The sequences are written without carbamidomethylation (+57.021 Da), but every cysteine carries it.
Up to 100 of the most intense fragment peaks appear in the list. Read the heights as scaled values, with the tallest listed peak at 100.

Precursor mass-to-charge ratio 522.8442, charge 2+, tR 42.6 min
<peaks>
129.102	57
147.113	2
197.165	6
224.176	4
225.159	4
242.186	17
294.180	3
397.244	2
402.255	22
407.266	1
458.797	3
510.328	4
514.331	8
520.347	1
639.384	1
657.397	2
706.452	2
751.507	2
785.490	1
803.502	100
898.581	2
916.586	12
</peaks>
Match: KLPSVLLFK [0.99]
Formula: C52H89N11O11 | Theoretical neutral mass: 1043.6743 Da | Error: -0.4 ppm | Share of listed intensity explained: 97% | Backbone bonds with an ion: 7 of 8 | Precursor neutral mass: 1043.674 Da | Order not fixed by the main ion series: S4-V5
Peak labels: y1 147.11, y2 294.18, y3 407.27, y4 520.35, y6 706.45, y7 803.50, y7^2 402.26, y8 916.59, y8^2 458.80, b2 242.19, b7 751.51, b8 898.58, y1-H2O 129.10, y7-H2O 785.49, b2-H2O 224.18, b2-NH3 225.16, precursor-NH3^2 514.33, int(LPSV) 397.24, int(PSVLL) 510.33, int(PSVLLF) 657.40

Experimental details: Fragmentation = HCD. The peptides are synthetic standards.